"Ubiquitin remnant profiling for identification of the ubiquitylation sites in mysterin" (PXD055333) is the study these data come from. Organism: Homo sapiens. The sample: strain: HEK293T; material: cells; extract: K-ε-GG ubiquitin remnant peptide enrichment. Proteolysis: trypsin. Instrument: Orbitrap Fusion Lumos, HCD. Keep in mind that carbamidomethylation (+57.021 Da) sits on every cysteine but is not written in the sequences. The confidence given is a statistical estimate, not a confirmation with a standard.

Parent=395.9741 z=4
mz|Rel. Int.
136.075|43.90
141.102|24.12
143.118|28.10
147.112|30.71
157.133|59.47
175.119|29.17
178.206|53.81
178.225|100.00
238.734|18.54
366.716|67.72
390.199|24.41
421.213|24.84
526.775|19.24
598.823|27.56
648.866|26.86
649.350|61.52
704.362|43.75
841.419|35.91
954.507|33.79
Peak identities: a2 = 143.118, y1 = 147.112, y3 = 390.199, y7(2+) = 421.213, y9(2+) = 598.823, y10(2+) = 649.350, y6 = 704.362, y7 = 841.419, y8 = 954.507
What it could be:
* VALTK[+114.0429]LHNSLNEK | 99%
Modified residues: a diglycine remnant of ubiquitin on K5
Calculated monoisotopic mass: 1579.8682 Da
Mass error: -0.6 ppm
Share of listed intensity explained: 41%
Bond coverage: 7 of 12
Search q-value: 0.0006
Protein match: E3 UFM1-protein ligase 1 (UFL1, O94874)
Position in protein: 621-633
Taxon: Homo sapiens